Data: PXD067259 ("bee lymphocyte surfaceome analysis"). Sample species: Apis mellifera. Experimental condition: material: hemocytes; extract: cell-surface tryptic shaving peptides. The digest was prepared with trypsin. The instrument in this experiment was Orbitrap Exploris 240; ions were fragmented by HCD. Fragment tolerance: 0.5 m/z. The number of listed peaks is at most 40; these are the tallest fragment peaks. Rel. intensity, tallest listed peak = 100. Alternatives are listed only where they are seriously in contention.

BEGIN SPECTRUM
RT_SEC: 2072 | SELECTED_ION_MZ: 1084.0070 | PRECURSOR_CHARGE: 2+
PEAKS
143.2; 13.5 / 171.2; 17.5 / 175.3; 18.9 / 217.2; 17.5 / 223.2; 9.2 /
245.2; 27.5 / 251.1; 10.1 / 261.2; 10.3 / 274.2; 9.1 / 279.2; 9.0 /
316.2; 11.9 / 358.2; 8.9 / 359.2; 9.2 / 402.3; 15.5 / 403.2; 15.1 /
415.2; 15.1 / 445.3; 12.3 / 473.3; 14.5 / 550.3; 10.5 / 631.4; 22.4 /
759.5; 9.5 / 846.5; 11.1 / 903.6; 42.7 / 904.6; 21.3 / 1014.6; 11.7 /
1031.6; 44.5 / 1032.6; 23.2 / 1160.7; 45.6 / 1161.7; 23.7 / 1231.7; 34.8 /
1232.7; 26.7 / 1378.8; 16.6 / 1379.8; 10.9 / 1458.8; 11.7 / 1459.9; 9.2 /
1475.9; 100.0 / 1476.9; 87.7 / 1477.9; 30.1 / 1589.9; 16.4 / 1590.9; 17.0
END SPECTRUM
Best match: GLEDYNPFAEQGSQGTAQVR
Estimated probability: 99%
Calculated mass: 2165.9978 Da; Precursor error: +0.8 ppm; Share of listed intensity explained: 80%; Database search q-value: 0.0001; From protein: Secretory carrier-associated membrane protein (410441, A0A7M7GNN6); Protein's organism: Apis mellifera
Peak labels: a2 = 143.2, b2 = 171.2, y1 = 175.3, y2 = 274.2, y3 = 402.3, b4 = 415.2, y4 = 473.3, a5 = 550.3, y6 = 631.4, y7 = 759.5, y8 = 846.5, y9 = 903.6, y9 13C = 904.6, y10-NH3 = 1014.6, y10 = 1031.6, y10 13C = 1032.6, y11 = 1160.7, y11 13C = 1161.7, y12 = 1231.7, y12 13C = 1232.7, y13 = 1378.8, y13 13C = 1379.8, y14-NH3 = 1458.8, y14-NH3 13C = 1459.9, y14 = 1475.9, y14 13C = 1476.9, y15 = 1589.9, y15 13C = 1590.9